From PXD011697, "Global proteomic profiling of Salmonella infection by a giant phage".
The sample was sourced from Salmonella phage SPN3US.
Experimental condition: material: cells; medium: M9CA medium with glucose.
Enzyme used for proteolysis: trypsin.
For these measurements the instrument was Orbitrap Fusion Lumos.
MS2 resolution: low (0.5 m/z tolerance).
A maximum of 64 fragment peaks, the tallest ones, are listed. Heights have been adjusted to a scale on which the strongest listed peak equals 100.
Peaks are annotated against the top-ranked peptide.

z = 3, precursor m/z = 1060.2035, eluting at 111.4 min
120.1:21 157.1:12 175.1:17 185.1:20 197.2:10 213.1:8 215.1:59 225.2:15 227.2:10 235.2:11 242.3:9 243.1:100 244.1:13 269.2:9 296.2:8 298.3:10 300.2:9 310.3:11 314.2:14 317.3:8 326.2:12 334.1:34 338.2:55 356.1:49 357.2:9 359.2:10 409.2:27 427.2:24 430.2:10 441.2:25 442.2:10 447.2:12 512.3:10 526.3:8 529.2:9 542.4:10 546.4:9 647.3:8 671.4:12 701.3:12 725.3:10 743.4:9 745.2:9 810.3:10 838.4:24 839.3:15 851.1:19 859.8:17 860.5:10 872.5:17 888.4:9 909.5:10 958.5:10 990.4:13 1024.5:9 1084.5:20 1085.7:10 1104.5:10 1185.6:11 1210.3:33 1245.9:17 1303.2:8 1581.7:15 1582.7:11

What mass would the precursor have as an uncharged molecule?
Result 3177.589 Da; calc: (m/z − 1.00728) × 3.

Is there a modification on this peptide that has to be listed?
No reportable modification.

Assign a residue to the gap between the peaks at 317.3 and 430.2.
Subtraction gives 112.9, which matches the residue mass of leucine or isoleucine (L/I) (113.1).

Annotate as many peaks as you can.
* 120.1 = Imm-F
* 157.1 = y1-H2O
* 175.1 = y1
* 215.1 = a2
* 243.1 = b2
* 317.3 = y3
* 338.2 = b3-H2O
* 356.1 = b3
* 357.2 = b3 isotope
* 409.2 = b4-H2O
* 427.2 = b4
* 430.2 = y4
* 546.4 = a5
* 671.4 = b6-H2O
* 743.4 = y7 or y14++
* 851.1 = y16-H2O++
* 859.8 = y16++
* 872.5 = y8
* 990.4 = y18++
* 1084.5 = y10
* 1085.7 = y10 isotope
* 1104.5 = y20++
* 1185.6 = y11
* 1210.3 = y22++
* 1245.9 = y23++
* 1303.2 = y24++
* 1581.7 = y15
* 1582.7 = y15 isotope

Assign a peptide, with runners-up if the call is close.
ELLAFDAPDLDLFHPAEVTPDEAIELAAR
Match confidence: confident, 99%

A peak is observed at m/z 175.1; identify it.
The identity of the m/z 175.1 peak is y1: the last residue (R), charge 1+.

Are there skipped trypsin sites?
None were missed.

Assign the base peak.
m/z: 243.1 | Ion: b2 | Description: the first 2 residues (EL), charge 1+